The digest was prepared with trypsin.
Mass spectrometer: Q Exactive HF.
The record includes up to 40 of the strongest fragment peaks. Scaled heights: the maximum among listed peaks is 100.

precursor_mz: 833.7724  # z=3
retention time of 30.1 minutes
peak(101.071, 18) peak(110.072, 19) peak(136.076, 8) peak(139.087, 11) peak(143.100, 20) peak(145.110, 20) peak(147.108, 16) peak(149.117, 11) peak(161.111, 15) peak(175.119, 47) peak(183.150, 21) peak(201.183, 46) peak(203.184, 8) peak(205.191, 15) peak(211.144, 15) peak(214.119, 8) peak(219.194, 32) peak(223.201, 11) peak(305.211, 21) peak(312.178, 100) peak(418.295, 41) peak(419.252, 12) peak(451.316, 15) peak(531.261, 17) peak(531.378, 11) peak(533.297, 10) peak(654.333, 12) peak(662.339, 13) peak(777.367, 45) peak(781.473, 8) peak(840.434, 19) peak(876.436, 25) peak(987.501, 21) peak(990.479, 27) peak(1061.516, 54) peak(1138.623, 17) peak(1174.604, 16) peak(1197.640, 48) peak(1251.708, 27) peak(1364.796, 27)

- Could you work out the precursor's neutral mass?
  The value is 2498.295 Da, the product of (m/z − 1.00728) and 3.

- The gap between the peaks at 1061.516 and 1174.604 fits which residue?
  That is a gap of 113.088, so it matches leucine or isoleucine (L/I) (residue mass 113.084).

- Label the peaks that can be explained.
  175.119 (y1), 312.178 (y2), 654.333 (y5), 840.434 (y7), 987.501 (y8), 1197.640 (y10), 419.252 (b1), 533.297 (b2), 662.339 (b3), 777.367 (b4), 876.436 (b5), 990.479 (b6), 1061.516 (b7), 1174.604 (b8), 183.150 (int PL-CO), 211.144 (int PL), 214.119 (int VN), 101.071 (immonium Q), 110.072 (immonium H), 305.211 (whole tag)

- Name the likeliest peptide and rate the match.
  [iTRAQ8plex]-NNEDVNAIQPLFSVNIDHR, probability 0.90

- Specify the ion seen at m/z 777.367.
  The signal at m/z 777.367 corresponds to b4, namely the first 4 residues (NNED), charge 1+.

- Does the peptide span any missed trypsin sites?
  No site was missed.